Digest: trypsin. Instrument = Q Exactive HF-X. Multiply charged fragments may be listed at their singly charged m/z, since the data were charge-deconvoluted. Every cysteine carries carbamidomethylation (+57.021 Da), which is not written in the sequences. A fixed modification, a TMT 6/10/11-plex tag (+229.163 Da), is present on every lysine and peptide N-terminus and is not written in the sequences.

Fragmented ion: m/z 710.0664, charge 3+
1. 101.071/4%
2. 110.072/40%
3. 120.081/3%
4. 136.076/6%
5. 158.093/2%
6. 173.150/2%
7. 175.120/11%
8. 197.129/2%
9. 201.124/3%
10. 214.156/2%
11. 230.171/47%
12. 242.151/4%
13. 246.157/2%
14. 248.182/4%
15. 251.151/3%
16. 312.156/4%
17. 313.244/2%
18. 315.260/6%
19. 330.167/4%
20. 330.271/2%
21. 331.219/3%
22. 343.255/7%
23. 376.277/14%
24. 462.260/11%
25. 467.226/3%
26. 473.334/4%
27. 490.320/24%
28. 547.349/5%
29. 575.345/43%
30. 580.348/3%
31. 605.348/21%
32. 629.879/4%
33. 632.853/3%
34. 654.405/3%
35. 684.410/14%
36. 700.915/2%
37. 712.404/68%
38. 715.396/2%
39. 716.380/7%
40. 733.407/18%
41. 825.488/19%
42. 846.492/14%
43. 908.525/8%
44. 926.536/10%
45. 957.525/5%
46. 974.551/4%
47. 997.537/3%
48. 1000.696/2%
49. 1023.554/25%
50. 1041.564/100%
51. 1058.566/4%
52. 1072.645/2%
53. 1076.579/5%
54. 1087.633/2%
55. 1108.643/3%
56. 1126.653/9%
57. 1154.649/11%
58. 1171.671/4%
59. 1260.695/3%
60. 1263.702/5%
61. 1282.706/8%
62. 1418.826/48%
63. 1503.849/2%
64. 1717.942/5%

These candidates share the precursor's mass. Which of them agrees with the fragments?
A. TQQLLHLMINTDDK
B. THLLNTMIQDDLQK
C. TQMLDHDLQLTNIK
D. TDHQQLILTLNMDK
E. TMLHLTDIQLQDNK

E, peptide TMLHLTDIQLQDNK.

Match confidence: 99%
Assigned peaks: 101.07 is immonium Q, 110.07 is immonium H, 214.16 is int. IQ-CO, 230.17 is tag ion, 242.15 is int. IQ, 251.15 is int. LH, 312.16 is int. LTD-H2O, 330.17 is int. LTD, 331.22 is b1, 376.28 is y1, 462.26 is b2, 467.23 is int. HLTD, 490.32 is y2, 547.35 is a3, 575.35 is b3, 605.35 is y3, 632.85 is b9-H2O^2+, 684.41 is a4, 712.40 is b4, 715.40 is y4-H2O, 716.38 is y4-NH3, 733.41 is y4, 825.49 is b5, 846.49 is y5, 908.53 is b6-H2O, 926.54 is b6, 957.53 is y6-NH3, 974.55 is y6, 1023.55 is b7-H2O, 1041.56 is b7, 1087.63 is y7, 1126.65 is a8, 1154.65 is b8, 1282.71 is b9